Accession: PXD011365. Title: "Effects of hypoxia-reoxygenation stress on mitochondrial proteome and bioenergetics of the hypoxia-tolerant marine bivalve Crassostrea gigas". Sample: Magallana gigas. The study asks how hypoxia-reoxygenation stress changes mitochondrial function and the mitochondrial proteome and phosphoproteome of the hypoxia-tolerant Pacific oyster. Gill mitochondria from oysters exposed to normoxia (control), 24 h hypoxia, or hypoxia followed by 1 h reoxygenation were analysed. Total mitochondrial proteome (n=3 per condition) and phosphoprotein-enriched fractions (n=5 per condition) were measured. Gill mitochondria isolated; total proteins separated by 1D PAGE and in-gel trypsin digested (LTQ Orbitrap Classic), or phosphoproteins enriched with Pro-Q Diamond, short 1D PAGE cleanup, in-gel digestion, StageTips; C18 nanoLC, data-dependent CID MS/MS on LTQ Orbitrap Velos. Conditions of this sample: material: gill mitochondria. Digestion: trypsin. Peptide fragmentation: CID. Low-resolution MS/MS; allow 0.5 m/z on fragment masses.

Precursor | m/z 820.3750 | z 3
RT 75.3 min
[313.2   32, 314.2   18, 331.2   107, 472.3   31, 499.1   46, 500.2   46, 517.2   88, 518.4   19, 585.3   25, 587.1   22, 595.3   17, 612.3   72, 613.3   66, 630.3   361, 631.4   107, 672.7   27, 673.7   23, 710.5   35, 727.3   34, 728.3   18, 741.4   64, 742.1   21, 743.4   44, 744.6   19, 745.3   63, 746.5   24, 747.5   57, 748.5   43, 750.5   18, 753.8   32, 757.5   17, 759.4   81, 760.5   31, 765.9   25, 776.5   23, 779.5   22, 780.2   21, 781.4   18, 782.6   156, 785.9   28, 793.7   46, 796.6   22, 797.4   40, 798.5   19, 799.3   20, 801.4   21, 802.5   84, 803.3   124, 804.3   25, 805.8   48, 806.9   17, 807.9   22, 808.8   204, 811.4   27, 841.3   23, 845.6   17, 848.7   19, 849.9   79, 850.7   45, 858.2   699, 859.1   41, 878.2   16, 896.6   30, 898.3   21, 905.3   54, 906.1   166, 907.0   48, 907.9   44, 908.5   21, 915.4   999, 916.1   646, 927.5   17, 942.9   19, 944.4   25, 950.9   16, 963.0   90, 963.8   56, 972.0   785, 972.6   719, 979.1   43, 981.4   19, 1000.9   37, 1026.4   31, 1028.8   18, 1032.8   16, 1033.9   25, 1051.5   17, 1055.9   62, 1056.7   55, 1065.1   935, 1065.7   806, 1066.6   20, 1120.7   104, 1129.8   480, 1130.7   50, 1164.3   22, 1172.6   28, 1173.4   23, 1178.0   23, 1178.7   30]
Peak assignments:
m/z 779.5: y6
m/z 858.2: y14(2+)
m/z 915.4: y15(2+)
m/z 972.0: y16(2+)
m/z 1065.1: y17(2+)
m/z 1129.8: y18(2+)
m/z 331.2: b3
m/z 517.2: b4
m/z 630.3: b5
m/z 745.3: b6
m/z 963.0: y16-18(2+)
m/z 1120.7: y18-18(2+)
m/z 313.2: b3-18
m/z 612.3: b5-18
m/z 782.6: b13-18(2+) or y19(3+)
m/z 518.4: b4 13C
m/z 631.4: b5 13C
m/z 746.5: b6 13C
Match: NSEWLDSPWGDFFVNKDQM[Oxidation]K
Est. probability: 0.99
Modifications: oxidation on M19
Formula: C111H155N27O35S
Theoretical neutral mass: 2458.0900 Da
Mass error: +5.4 ppm
Intensity explained: 50%
Bonds covered: 6 of 19
Measured neutral mass: 2458.103 Da